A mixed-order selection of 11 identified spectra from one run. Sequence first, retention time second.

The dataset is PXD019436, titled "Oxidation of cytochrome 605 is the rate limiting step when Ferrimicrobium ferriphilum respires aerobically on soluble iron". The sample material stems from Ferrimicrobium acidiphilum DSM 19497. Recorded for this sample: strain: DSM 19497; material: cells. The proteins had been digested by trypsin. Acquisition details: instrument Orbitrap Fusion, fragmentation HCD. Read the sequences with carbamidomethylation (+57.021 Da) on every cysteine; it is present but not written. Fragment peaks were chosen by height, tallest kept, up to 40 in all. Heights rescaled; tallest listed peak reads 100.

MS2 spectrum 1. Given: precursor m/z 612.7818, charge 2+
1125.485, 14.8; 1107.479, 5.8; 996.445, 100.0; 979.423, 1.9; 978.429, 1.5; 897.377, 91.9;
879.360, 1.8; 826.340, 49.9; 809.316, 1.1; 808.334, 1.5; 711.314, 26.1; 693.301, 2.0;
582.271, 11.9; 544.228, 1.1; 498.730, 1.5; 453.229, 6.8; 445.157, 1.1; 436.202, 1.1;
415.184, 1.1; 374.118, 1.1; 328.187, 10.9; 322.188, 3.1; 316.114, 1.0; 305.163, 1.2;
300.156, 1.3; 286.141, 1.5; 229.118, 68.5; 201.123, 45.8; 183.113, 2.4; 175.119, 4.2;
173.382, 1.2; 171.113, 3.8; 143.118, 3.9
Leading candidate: VEVADEEMFR (99%)
Marked peaks: y1 175.12 | y2 322.19 | y3 453.23 | y4 582.27 | y5 711.31 | y6 826.34 | y7 897.38 | y8 996.45 | y8²⁺ 498.73 | y9 1125.49 | b2 229.12 | b3 328.19 | y2-NH3 305.16 | y3-NH3 436.20 | y5-H2O 693.30 | y6-H2O 808.33 | y6-NH3 809.32 | y7-H2O 879.36 | y8-H2O 978.43 | y8-NH3 979.42 | y9-H2O 1107.48 | a2 201.12 | VA-CO internal 143.12 | VA internal 171.11 | VAD internal 286.14 | EVA internal 300.16 | ADE internal 316.11 | DEE internal 374.12 | EVAD internal 415.18 | ADEE internal 445.16
Eluted at 31.5 min

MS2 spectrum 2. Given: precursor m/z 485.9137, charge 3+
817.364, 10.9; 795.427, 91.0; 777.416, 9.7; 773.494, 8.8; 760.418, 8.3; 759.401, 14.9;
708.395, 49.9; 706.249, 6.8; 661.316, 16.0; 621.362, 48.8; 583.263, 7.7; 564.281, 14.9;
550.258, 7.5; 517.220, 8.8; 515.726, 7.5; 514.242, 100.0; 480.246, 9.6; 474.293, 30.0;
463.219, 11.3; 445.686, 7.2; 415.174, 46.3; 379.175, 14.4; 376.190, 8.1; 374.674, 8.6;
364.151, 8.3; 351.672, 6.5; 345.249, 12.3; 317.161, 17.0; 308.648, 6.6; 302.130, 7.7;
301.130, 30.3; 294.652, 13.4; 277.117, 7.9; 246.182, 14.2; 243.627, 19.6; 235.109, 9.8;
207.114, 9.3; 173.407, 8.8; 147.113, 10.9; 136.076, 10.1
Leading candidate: YHNVFSSFEVVK (99%)
Marked peaks: y1 147.11 | y2 246.18 | y3 345.25 | y4 474.29 | y5 621.36 | y6 708.40 | y7 795.43 | b2 301.13 | b3 415.17 | b4 514.24 | b5 661.32 | b6²⁺ 374.67 | y7-H2O 777.42 | b7-H2O 817.36 | FS-CO internal 207.11 | FS internal 235.11 | FE internal 277.12 | SFE internal 364.15 | FEV internal 376.19 | SFEV internal 463.22 | imm Y 136.08
Eluted at 34.6 min

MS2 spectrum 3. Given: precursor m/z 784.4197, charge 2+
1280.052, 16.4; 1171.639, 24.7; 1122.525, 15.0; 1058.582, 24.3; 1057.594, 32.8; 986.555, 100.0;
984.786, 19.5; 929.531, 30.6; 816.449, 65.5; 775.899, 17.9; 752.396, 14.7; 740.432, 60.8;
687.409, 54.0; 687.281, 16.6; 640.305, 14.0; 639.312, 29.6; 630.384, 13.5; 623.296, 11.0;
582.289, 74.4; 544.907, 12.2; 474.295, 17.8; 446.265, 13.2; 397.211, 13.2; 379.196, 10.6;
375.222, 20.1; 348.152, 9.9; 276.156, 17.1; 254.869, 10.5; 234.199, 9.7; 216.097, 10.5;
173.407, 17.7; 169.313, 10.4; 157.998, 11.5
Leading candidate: (pyro)-QIATNAGLEGGVVVEK (99%)
Marked peaks: y2 276.16 | y3 375.22 | y4 474.30 | y6 630.38 | y7 687.41 | y8 816.45 | y9 929.53 | y10 986.56 | y11 1057.59 | y12 1171.64 | b4 397.21 | b6 582.29 | b7 639.31 | b8 752.40 | b4-H2O 379.20 | prec-NH3²⁺ 775.90 | TN internal 216.10
Eluted at 34.6 min

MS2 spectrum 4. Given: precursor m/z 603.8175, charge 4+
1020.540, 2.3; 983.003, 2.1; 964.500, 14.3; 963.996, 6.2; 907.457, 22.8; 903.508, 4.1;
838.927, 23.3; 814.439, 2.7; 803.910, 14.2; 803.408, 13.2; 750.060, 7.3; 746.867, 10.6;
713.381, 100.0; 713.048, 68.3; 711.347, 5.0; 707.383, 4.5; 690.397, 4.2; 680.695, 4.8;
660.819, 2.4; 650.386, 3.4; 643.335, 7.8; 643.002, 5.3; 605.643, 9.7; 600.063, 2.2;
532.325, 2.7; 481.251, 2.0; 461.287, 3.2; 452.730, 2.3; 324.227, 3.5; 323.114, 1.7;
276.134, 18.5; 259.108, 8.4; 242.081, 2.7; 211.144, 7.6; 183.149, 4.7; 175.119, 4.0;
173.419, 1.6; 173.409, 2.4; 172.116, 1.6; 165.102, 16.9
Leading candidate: FQPLIHALATLSSEDRETLDR (99%)
Marked peaks: y1 175.12 | y7²⁺ 452.73 | y11²⁺ 660.82 | y12²⁺ 711.35 | y13²⁺ 746.87 | y14²⁺ 803.41 | y15²⁺ 838.93 | y16²⁺ 907.46 | y17²⁺ 964.00 | y17³⁺ 643.00 | y18²⁺ 1020.54 | y18³⁺ 680.70 | y19³⁺ 713.05 | b2 276.13 | b2-NH3 259.11 | b8-NH3 903.51 | b15-NH3²⁺ 803.91 | PL-CO internal 183.15 | PL internal 211.14 | PLI internal 324.23 | PLIH internal 461.29 | PLIHA internal 532.33 | y17³⁺ iso1 643.34 | y19³⁺ iso1 713.38
Eluted at 38.9 min

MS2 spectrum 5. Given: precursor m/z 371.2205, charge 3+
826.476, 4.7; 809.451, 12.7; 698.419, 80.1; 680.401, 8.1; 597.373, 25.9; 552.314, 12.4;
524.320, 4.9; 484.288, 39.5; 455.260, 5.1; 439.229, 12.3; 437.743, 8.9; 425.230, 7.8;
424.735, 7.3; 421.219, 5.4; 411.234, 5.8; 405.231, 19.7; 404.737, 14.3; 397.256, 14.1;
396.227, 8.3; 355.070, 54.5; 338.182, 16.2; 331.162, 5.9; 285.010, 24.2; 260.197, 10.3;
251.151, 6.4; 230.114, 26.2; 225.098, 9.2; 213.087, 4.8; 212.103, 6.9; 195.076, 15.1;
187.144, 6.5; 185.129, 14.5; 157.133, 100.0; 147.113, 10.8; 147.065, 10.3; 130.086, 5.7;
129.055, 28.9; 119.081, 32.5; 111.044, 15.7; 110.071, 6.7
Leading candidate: AITQTLSHLK (99%)
Marked peaks: y1 147.11 | y2 260.20 | y3 397.26 | y4 484.29 | y5 597.37 | y6 698.42 | y7 826.48 | b2 185.13 | y1-NH3 130.09 | y7-NH3 809.45 | y7-H2O²⁺ 404.74 | y7-NH3²⁺ 405.23 | y8-H2O²⁺ 455.26 | b4-H2O 396.23 | a2 157.13 | TQ-H2O internal 212.10 | SH internal 225.10 | TQ internal 230.11 | HL internal 251.15 | TQT internal 331.16 | LSH internal 338.18 | TLSH internal 439.23 | imm H 110.07
Eluted at 22.6 min

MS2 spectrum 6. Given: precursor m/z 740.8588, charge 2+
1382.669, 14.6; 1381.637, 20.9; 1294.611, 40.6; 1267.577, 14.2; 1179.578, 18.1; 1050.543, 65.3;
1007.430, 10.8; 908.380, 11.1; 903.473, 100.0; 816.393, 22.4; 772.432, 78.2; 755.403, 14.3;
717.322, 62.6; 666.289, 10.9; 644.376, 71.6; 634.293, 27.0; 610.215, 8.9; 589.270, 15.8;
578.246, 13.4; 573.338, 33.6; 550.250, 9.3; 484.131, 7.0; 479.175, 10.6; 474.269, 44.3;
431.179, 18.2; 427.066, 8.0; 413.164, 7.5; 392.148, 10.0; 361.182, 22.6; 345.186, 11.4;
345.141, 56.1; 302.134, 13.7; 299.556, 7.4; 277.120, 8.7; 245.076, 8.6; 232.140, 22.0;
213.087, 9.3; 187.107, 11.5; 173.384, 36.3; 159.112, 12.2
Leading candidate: VSDEFMQAVLEGR (99%)
Marked peaks: y2 232.14 | y3 361.18 | y4 474.27 | y5 573.34 | y6 644.38 | y7 772.43 | y8 903.47 | y9 1050.54 | y10 1179.58 | y11 1294.61 | y12 1381.64 | b2 187.11 | b3 302.13 | b4 431.18 | b5 578.25 | b8 908.38 | y7-NH3 755.40 | b4-H2O 413.16 | a2 159.11 | a5 550.25 | DE internal 245.08 | EF internal 277.12 | DEF internal 392.15 | SDEF internal 479.18
Eluted at 37.9 min

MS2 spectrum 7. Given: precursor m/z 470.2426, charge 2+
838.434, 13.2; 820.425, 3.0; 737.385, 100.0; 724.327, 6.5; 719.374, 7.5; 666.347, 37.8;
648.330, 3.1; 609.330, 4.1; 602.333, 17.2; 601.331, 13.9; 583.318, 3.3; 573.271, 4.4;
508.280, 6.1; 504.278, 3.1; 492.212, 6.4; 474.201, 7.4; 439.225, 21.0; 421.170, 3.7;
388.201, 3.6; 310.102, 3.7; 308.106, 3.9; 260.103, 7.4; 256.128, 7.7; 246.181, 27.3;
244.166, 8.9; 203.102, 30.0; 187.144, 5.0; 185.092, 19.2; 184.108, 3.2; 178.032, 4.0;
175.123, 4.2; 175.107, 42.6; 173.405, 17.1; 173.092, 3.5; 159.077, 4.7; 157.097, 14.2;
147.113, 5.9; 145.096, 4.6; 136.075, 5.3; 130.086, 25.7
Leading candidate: TTAGTFDVK (99%)
Marked peaks: y1 147.11 | y2 246.18 | y4 508.28 | y5 609.33 | y6 666.35 | y7 737.39 | y8 838.43 | b2 203.10 | y1-NH3 130.09 | y6-H2O 648.33 | y7-H2O 719.37 | y8-H2O 820.43 | b2-H2O 185.09 | b3-H2O 256.13 | a2 175.11 | TA-CO internal 145.10 | GT internal 159.08 | TA internal 173.09 | GTFD internal 421.17
Eluted at 49.4 min

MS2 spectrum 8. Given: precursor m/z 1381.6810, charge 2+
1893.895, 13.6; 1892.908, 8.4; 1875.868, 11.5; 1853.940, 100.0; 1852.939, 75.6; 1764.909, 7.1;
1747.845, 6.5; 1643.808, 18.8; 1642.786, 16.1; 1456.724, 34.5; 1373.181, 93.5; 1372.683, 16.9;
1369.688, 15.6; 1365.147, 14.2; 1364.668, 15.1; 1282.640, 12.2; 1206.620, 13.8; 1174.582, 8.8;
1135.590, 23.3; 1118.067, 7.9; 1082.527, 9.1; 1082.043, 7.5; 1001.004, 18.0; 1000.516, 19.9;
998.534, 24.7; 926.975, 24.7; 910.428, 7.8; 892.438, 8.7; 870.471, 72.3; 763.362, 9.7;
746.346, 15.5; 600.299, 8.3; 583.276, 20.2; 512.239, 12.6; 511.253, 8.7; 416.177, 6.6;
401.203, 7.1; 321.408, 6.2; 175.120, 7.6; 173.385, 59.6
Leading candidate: QASELAYFPLWSYAHQPAVELADR (99%)
Marked peaks: y1 175.12 | y8 870.47 | y9 998.53 | y10 1135.59 | y11 1206.62 | y12 1369.69 | y13 1456.72 | y14 1642.79 | y16 1852.94 | y16²⁺ 926.98 | y17²⁺ 1000.52 | y18²⁺ 1082.04 | b4 416.18 | b6 600.30 | b7 763.36 | b8 910.43 | b16 1892.91 | b5-H2O 511.25 | b5-NH3 512.24 | b6-NH3 583.28 | b7-NH3 746.35 | b8-H2O 892.44 | b15-NH3 1747.85 | b16-NH3 1875.87 | prec-H2O²⁺ 1372.68 | prec-NH3²⁺ 1373.18 | ASEL internal 401.20 | y16 iso1 1853.94 | b16 iso1 1893.90
Eluted at 44.8 min

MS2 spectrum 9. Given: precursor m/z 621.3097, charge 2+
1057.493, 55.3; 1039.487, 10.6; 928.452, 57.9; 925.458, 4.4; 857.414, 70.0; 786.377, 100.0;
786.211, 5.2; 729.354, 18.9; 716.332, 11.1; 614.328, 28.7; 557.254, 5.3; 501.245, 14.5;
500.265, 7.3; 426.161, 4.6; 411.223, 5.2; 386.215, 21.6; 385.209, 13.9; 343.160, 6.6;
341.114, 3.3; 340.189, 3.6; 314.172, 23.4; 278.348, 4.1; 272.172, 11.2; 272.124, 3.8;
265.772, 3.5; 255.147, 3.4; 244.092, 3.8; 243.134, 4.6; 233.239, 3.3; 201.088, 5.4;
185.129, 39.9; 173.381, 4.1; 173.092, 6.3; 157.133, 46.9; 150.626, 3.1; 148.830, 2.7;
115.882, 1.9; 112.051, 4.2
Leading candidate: AIEAAGDIDNPR (99%)
Marked peaks: y2 272.17 | y3 386.22 | y4 501.25 | y5 614.33 | y6 729.35 | y7 786.38 | y8 857.41 | y9 928.45 | y10 1057.49 | b2 185.13 | b3 314.17 | b4 385.21 | y2-NH3 255.15 | y10-H2O 1039.49 | a2 157.13 | EA-CO internal 173.09 | EA internal 201.09 | IE internal 243.13 | AGD internal 244.09 | EAA internal 272.12 | IDN internal 343.16
Eluted at 24.3 min

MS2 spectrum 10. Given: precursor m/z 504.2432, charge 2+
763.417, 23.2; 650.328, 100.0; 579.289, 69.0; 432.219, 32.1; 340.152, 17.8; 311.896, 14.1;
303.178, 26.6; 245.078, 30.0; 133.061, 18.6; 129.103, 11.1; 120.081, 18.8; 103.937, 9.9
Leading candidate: EDIAFEAGR (99%)
Marked peaks: y3 303.18 | y4 432.22 | y5 579.29 | y6 650.33 | y7 763.42 | b2 245.08 | b3-H2O 340.15 | imm F 120.08
Eluted at 28.8 min

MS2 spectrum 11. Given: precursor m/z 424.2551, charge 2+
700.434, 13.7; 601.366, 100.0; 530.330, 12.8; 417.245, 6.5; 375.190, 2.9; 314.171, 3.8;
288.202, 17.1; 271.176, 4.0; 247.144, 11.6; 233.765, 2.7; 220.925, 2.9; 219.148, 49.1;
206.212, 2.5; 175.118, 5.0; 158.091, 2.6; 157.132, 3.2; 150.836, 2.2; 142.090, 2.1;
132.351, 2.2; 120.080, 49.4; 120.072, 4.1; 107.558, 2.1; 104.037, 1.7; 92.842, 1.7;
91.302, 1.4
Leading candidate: FVALELR (99%)
Marked peaks: y1 175.12 | y2 288.20 | y3 417.25 | y4 530.33 | y5 601.37 | y6 700.43 | b2 247.14 | y1-NH3 158.09 | y2-NH3 271.18 | a2 219.15 | ALE internal 314.17 | imm F 120.08
Eluted at 54.1 min